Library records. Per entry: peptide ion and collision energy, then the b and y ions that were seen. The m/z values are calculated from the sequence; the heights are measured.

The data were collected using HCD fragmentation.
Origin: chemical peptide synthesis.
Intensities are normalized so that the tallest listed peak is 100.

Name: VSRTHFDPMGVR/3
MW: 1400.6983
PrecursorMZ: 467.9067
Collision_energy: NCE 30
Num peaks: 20
175.119 9 y1
187.108 1 b2
280.155 22 y5^2+
291.161 15 b5^2+
331.209 11 y3
343.209 1 b3
364.696 8 b6^2+
422.209 73 b7^2+
444.257 3 b4
462.249 15 y4
470.735 3 b8^2+
559.302 100 y5
564.766 1 b10^2+
581.315 31 b5
608.306 1 y10^2+
651.822 11 y11^2+
674.329 13 y6
728.384 1 b6
821.397 5 y7
843.411 12 b7

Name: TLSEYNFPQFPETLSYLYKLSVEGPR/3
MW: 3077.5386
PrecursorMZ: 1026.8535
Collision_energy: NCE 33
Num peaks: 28
175.119 9 y1
215.139 76 b2
272.172 7 y2
302.171 29 b3
329.193 73 y3
431.214 25 b4
458.236 24 y4
557.304 17 y5
594.277 10 b5
644.336 62 y6
706.383 5 y12^2+
708.320 8 b6
757.420 49 y7
813.448 19 y14^2+
855.388 28 b7
885.515 44 y8
926.496 97 y16^2+
1000.030 60 y17^2+
1048.579 60 y9
1064.060 5 y18^2+
1112.586 100 y19^2+
1161.663 37 y10
1324.726 28 y11
1411.758 49 y12
1524.842 25 y13
1625.890 12 y14
1851.985 63 y16
1999.053 7 y17

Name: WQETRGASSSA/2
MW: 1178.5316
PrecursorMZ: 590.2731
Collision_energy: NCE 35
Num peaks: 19
177.087 36 y2
264.119 4 y3
315.145 14 b2
351.151 2 y4
379.683 1 b6^2+
415.201 1 b7^2+
444.188 2 b3
458.717 1 b8^2+
497.233 1 y10^2+
635.311 6 y7
701.337 4 b5
736.358 39 y8
758.358 6 b6
829.395 9 b7
865.401 100 y9
916.427 7 b8
993.460 48 y10
1003.459 8 b9
1090.491 1 b10

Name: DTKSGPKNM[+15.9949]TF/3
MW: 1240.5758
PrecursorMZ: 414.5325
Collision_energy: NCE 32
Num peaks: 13
166.086 100 y1
217.082 19 b2
267.134 10 y2
345.177 5 b3
357.693 12 b7^2+
414.714 44 b8^2+
432.209 10 b4
488.232 10 b9^2+
489.230 24 b5
538.756 2 b10^2+
586.283 3 b6
714.378 17 b7
828.421 2 b8